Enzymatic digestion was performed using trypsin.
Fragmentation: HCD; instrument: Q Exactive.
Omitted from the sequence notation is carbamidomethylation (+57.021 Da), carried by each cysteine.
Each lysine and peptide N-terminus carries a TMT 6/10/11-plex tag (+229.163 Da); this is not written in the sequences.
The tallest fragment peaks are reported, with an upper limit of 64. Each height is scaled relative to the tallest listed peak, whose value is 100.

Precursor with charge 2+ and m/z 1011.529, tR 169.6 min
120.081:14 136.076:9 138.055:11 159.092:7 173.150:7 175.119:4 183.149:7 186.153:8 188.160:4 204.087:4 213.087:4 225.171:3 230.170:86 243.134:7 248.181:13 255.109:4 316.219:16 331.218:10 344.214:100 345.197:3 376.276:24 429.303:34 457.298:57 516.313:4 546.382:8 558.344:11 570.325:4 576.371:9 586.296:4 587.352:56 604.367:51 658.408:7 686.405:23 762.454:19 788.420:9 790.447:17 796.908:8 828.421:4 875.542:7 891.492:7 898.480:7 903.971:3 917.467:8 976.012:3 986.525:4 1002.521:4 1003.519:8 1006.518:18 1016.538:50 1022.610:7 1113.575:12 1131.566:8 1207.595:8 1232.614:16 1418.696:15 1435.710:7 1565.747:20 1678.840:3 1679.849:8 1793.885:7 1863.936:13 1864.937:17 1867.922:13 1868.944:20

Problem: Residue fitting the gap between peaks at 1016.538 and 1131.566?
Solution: Observed difference: 115.028. Matching residue: aspartate (D). Residue mass: 115.027.

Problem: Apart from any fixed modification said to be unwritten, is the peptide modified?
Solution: None to report.

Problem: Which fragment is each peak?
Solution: 587.352: y(5); 1016.538: y(9); 1131.566: y(10) +D; 1232.614: y(11) +T; 1418.696: y(12) +W; 1678.840: y(14) +IF; 344.214: b(1) +N; 457.298: b(2) +I; 604.367: b(3) +F; 790.447: b(4) +W; 891.492: b(5) +T; 1006.518: b(6) +D; 1207.595: b(8) +SN; 1435.710: b(10) +LD; 917.467: b(13)^2 +RIE; 570.325: y(5)-17; 316.219: a(1); 429.303: a(2); 576.371: a(3); 762.454: a(4); 1002.521: precursor-18^2; 243.134: int IE; 120.081: imm(F); 159.092: imm(W); 230.170: whole tag

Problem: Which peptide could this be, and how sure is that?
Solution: NIFWTDSNLDRIEVA
Est. probability: 0.99

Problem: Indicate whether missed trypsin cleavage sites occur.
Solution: 1 left uncut: after R11.

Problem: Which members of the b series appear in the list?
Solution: b1, b2, b3, b4, b5, b6, b8, b10 and b13.

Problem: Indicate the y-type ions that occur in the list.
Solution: y5, y9, y10, y11, y12 and y14.

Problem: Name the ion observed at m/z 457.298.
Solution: The ion observed at m/z 457.298 is b(2). It represents the first 2 residues (NI), charge 1+.